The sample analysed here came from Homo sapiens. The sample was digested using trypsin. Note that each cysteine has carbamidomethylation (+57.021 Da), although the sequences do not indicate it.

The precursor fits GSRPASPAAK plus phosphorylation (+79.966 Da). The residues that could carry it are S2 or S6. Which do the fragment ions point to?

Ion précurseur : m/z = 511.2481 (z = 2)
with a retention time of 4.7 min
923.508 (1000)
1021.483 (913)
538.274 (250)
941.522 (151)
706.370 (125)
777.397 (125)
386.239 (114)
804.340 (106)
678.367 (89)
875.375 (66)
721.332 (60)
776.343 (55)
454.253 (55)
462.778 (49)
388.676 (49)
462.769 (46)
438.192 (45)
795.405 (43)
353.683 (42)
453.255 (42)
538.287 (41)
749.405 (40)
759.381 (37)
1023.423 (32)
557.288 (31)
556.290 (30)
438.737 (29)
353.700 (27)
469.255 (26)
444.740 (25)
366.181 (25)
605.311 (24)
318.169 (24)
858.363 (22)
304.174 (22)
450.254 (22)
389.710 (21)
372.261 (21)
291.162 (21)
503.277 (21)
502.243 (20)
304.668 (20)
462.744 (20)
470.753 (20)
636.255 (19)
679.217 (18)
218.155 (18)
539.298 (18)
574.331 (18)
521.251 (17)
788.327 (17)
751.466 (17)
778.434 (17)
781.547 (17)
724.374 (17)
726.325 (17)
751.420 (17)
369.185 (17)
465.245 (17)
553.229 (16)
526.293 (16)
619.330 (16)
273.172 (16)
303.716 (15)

S6, not S2, is consistent with b5+ at 469.255, y5+ at 553.229 and y7+ at 721.332. Site = S6; peptide = GSRPAS(ph)PAAK.

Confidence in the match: 99%
Peaks accounted for:
273.172  a3+
318.169  b7-H3PO4++
353.683  b8-H3PO4++
386.239  y4+
438.192  b9++
469.255  b5+
502.243  precursor-H2O++
526.293  y6-H3PO4+
538.274  b6-H3PO4+
553.229  y5+
636.255  b6+
706.370  b8-H3PO4+
721.332  y7+
776.343  a8+
777.397  b9-H3PO4+
804.340  b8+
858.363  b9-NH3+
875.375  b9+
1021.483  precursor+